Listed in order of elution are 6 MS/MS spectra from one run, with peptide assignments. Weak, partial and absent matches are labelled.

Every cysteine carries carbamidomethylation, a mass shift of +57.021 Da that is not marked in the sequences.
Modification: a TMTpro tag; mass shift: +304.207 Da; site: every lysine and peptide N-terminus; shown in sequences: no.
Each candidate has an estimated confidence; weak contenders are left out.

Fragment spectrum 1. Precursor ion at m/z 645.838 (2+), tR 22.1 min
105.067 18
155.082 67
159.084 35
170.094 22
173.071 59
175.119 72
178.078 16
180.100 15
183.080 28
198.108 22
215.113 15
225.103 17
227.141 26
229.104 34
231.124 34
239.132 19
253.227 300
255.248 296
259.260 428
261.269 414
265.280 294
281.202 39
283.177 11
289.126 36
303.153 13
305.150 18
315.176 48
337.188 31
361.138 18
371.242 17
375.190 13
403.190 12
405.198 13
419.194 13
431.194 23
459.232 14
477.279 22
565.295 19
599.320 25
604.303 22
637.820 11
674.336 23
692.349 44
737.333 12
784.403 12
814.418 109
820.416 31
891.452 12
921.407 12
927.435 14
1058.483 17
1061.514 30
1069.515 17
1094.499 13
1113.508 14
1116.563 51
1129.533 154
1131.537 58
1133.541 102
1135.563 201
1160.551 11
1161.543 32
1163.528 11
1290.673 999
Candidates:
- GN(+0.98)GASQAGPAR: 60%
Labelled peaks:
175.119	y1
814.418	y9
692.349	b5
820.416	b6
891.452	b7
1116.563	b10
1290.673	p

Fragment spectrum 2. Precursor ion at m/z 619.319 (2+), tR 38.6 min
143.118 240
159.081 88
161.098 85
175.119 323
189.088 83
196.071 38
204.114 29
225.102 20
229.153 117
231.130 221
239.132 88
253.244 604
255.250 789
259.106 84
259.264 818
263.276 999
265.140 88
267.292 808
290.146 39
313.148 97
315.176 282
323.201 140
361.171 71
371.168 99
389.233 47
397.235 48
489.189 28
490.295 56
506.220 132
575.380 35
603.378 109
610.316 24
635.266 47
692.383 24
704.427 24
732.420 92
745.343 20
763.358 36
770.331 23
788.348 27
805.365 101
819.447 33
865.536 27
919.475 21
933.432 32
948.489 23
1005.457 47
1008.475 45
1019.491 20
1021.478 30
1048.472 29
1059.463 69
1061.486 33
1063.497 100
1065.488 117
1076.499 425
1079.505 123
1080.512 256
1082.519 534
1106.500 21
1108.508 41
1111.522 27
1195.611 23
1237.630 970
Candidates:
- QGLESEDR: 90%
Cleavages seen: 7 of 7
Labelled peaks:
175.119	y1
290.146	y2
506.220	y4
635.266	y5
805.365	y7
490.295	b2
603.378	b3
732.420	b4
819.447	b5
948.489	b6
489.189	y4-NH3
788.348	y7-NH3
575.380	a3
704.427	a4
610.316	p-H2O++
1237.630	p

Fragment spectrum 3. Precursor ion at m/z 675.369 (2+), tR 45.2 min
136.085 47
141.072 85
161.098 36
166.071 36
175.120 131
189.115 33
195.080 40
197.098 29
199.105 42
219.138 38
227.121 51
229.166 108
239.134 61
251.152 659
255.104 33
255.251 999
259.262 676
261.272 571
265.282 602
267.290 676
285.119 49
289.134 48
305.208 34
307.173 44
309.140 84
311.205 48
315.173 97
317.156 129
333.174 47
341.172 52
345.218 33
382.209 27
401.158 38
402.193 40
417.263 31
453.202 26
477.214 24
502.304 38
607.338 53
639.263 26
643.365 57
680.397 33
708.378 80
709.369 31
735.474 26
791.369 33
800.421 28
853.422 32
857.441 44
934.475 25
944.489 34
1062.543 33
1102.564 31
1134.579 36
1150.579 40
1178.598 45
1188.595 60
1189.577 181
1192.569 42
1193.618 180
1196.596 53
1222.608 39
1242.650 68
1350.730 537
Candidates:
- TSGGTPEQIR: 90%
Cleavages seen: 8 of 9
Labelled peaks:
175.120	y1
800.421	y7
857.441	y8
944.489	y9
607.338	b4
708.378	b5
934.475	b7
1062.543	b8

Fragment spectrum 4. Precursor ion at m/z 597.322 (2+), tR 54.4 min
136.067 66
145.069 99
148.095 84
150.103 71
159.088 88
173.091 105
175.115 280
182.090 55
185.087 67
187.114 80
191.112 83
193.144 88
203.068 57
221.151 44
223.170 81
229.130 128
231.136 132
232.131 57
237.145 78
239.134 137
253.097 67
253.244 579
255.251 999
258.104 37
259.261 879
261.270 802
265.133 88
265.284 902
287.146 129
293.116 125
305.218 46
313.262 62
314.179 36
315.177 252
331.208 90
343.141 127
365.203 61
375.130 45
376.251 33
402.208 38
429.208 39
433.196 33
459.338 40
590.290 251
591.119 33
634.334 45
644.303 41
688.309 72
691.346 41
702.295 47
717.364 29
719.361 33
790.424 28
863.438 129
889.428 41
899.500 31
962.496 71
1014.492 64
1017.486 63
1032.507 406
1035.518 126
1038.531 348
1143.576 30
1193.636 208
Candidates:
- AIDSGDVGR: 50%
Labelled peaks:
331.208	y3
590.290	y6
376.251	b1
863.438	b6
962.496	b7
314.179	y3-NH3
429.208	y4-NH3
1193.636	p

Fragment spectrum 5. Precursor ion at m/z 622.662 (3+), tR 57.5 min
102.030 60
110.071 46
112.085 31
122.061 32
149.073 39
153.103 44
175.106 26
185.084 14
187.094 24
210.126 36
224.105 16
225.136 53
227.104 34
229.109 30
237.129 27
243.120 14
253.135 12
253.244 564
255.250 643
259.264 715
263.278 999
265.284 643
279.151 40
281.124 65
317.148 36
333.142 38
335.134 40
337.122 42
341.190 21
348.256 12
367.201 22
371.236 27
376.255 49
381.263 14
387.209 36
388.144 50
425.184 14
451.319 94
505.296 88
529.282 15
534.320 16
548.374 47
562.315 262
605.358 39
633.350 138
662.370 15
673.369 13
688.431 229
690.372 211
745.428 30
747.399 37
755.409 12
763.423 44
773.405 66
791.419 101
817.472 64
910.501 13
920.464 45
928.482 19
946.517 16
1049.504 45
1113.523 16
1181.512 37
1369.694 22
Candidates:
- AEGAGTEEEGT(-18.01)PK: 85%
Cleavages seen: 11 of 12
Labelled peaks:
451.319	y1
548.374	y2
688.431	y4
817.472	y5
946.517	y6
376.255	b1
505.296	b2
562.315	b3
633.350	b4
690.372	b5
791.419	b6
920.464	b7
1049.504	b8
529.282	y7-H2O++
773.405	b6-H2O
348.256	a1
534.320	a3
605.358	a4
763.423	a6

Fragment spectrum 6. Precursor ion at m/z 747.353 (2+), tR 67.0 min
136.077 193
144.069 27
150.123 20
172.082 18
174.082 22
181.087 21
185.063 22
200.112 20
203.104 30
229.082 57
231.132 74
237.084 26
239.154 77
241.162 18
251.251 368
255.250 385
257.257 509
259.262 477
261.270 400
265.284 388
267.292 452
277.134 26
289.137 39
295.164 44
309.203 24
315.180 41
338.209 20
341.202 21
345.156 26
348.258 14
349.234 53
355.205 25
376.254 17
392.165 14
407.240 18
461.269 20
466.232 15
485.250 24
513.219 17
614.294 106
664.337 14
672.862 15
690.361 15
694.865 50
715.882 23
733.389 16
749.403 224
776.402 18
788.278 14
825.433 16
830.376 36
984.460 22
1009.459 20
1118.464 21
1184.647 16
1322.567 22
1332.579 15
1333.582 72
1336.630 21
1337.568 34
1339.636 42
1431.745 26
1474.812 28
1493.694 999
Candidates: not identified

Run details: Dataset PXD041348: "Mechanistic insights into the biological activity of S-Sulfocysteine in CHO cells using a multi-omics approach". Species of origin: Cricetulus griseus. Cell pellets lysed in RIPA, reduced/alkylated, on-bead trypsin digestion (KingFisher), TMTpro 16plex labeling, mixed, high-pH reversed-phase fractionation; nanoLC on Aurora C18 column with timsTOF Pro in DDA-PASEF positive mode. The sample: run type: fraction series; strain: CHO-K1 GS; material: cells; extract: tryptic peptides, high pH reversed-phase fraction; fraction: fraction 1. For digestion, trypsin was used. Instrument | timsTOF Pro.